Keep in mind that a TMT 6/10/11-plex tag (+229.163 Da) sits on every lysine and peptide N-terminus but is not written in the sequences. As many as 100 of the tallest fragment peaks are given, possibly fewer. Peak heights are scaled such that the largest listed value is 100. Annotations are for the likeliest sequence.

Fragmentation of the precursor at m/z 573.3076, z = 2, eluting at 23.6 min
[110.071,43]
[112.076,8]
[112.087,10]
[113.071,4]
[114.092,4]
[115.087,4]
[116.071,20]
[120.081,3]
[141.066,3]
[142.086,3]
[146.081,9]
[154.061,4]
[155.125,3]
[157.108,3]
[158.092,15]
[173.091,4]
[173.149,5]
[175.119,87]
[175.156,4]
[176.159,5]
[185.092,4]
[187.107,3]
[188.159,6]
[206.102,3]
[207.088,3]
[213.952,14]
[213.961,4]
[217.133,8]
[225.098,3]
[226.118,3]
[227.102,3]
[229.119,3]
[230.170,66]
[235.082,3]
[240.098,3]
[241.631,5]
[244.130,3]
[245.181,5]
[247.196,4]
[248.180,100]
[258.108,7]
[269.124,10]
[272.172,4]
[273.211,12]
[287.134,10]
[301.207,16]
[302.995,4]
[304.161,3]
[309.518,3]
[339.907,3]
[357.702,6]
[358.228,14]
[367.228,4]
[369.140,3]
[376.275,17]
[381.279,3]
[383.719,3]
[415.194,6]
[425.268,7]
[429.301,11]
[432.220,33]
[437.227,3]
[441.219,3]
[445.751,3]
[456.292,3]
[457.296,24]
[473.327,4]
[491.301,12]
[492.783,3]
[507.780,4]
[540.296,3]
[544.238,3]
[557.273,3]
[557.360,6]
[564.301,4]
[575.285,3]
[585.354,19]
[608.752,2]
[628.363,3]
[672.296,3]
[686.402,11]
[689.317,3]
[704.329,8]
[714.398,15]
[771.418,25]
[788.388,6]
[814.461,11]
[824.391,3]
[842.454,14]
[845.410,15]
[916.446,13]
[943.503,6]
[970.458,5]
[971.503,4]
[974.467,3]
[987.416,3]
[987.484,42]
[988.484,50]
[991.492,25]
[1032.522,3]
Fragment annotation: y1 (175.119), whole tag (230.170), y4 (432.220), b6 (771.418), b3 (457.296), b4 (585.354), b1 (301.207), y8 (845.410), y1-NH3 (158.092), b5 (714.398), b7 (842.454), b2 (358.228), a1 (273.211), a3 (429.301), a7 (814.461), a5 (686.402), y2-NH3 (287.134), imm(R-NH3) (112.087), EGA internal (258.108), a8 (943.503), a4 (557.360), y7 (788.388), y4-NH3 (415.194), b8 (971.503), precursor-H2O++ (564.301), y2 (304.161), y6-NH3 (672.296), y6 (689.317), y5-NH3 (544.238), y1-H2O (157.108), EGA-H2O internal (240.098)
Proposed sequence: AGVQEGAER, 99%
Molecular formula: C44[13C]4H81N14[15N]O17 | Precursor mass error: -2.9 ppm | Intensity explained: 45% | Protein: Apolipoprotein E (APOE, F6VBP9) | Protein's organism: Equus caballus | Observed mass: 1144.601 Da

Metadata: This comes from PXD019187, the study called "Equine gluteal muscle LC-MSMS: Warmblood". The analysed material came from Equus caballus. Snap-frozen gluteal muscle in RIPA buffer; FASP trypsin digest; C18 desalting; TMT10 labelling, pooled; OFFGEL fractionation into 12 fractions; EASY-nLC 1200 C18 nano-LC; Q Exactive HF-X, top 20 HCD. The sample: strain: Warmblood; material: gluteus medius muscle; mixed groups: myofibrillar myopathy and control horses in one TMT10 set; extract: RIPA buffer protein extract, tryptic peptides. Digestion: trypsin.